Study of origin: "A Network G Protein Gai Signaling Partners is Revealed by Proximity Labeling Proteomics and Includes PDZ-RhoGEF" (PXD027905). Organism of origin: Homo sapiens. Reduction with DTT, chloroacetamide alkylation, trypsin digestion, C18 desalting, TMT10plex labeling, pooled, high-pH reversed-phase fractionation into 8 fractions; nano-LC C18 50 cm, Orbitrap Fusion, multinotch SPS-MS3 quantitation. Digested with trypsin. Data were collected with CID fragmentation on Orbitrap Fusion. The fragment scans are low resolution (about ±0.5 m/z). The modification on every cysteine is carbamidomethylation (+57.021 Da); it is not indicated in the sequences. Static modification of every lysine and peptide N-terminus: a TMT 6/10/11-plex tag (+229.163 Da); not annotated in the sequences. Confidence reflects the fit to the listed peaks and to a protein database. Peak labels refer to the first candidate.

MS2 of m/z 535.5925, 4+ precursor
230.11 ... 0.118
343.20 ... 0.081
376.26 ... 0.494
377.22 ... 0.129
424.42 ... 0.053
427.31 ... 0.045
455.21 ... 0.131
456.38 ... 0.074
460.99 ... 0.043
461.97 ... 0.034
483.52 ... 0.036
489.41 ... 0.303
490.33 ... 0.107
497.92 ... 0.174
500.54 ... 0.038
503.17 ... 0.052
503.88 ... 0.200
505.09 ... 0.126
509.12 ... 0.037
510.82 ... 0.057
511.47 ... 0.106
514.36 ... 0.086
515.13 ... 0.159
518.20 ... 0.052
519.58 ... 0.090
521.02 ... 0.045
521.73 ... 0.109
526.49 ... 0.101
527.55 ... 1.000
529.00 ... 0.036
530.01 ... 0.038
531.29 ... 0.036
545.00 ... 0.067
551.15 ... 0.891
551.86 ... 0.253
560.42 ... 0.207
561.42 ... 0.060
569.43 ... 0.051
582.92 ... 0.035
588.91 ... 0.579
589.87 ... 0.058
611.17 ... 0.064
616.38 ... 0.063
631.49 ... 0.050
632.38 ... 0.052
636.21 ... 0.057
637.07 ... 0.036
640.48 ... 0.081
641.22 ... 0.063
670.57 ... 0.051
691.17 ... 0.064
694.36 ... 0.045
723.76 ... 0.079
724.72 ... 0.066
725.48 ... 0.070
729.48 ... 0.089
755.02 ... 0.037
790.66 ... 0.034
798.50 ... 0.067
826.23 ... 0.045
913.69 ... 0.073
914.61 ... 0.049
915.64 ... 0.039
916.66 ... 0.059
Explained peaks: y1 +K = 376.26 | y2 +L = 489.41 | y3 +A = 560.42 | y4 +A = 631.49 | b3 +KNP = 798.50 | b8++ = 640.48 | b10++ +TQ = 755.02 | b11++ +A = 790.66 | y1 isotope = 377.22 | y2 isotope = 490.33 | y3 isotope = 561.42
ID: KNPASLPLTQAALK 0.99
Modifications: only the fixed ones
Mass error: +0.6 ppm
Share of listed intensity explained: 20%
Backbone bonds with an ion: 6 of 13
Protein match: Treacle protein (TCOF1, Q13428)
Measured neutral mass: 2138.341 Da
Order taken from the database: K1-P3, A4-L8, T9-Q10